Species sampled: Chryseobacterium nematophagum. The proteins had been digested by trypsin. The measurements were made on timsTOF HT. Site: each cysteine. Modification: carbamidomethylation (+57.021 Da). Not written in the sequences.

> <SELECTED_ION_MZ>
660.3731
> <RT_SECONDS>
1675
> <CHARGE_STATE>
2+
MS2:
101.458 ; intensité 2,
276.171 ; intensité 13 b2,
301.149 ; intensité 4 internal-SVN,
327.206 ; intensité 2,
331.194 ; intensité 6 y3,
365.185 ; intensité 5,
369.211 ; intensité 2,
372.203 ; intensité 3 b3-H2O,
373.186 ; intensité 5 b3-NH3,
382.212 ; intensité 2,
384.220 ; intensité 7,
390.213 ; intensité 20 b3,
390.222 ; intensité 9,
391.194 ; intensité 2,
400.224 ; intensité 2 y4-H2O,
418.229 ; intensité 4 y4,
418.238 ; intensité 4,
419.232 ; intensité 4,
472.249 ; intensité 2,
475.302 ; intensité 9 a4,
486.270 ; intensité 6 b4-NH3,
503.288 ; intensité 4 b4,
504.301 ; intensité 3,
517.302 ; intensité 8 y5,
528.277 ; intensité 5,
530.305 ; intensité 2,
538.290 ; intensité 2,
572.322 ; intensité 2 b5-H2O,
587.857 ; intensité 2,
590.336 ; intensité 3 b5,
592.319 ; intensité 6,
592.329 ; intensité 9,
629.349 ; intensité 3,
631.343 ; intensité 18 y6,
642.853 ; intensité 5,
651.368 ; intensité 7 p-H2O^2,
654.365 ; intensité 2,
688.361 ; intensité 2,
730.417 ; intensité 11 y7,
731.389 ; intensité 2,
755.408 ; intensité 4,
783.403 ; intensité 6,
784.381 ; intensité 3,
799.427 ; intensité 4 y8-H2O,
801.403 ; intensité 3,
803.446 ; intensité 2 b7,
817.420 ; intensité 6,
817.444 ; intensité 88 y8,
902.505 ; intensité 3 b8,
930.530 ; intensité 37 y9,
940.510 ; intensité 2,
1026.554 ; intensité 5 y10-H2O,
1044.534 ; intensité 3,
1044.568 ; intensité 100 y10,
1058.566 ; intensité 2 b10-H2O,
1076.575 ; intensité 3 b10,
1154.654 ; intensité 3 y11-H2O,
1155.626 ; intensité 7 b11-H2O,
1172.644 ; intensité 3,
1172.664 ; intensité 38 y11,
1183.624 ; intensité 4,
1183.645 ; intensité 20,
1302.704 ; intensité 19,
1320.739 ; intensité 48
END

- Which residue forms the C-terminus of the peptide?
  The residue is lysine (K).

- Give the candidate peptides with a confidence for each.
  FKNISVNVSSPK - near certain, 99%

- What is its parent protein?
  DUF4252 domain-containing protein (D1631_18010, A0A3M7TJD2), residues 263 to 274; number of other genes with the same peptide: 1.